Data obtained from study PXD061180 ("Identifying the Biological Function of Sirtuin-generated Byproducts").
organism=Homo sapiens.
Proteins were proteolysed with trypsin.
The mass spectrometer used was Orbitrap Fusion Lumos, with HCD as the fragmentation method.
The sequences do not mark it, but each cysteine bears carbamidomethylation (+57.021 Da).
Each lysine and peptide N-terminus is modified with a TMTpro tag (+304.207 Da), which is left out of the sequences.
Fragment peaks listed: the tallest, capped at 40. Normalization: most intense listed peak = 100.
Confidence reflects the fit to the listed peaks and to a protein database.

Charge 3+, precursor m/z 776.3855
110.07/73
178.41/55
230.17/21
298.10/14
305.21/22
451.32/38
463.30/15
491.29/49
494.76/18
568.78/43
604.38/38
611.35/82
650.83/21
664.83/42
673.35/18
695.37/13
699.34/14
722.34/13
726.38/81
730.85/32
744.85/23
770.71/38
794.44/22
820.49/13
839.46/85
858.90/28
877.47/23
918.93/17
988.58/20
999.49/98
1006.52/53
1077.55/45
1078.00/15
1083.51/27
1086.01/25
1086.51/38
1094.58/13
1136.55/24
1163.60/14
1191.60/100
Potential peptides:
* WLGDTEANHCLDCK	99%
Theoretical neutral mass: 2326.1331 Da; Explained intensity: 73%; Species: Homo sapiens; Observed mass: 2326.135 Da; Order taken from the database: G3-T5
Marked peaks:
m/z 451.32: y1
m/z 611.35: y2
m/z 726.38: y3
m/z 839.46: y4
m/z 999.49: y5
m/z 1136.55: y6
m/z 568.78: y6++
m/z 918.93: y13++
m/z 491.29: b1
m/z 604.38: b2
m/z 877.47: b5
m/z 1006.52: b6
m/z 1077.55: b7
m/z 1191.60: b8
m/z 664.83: b9++
m/z 744.85: b10++
m/z 858.90: b12++
m/z 463.30: a1
m/z 1163.60: a8
m/z 770.71: precursor-NH3+++
m/z 298.10: int(HC)
m/z 110.07: immonium H
m/z 305.21: whole tag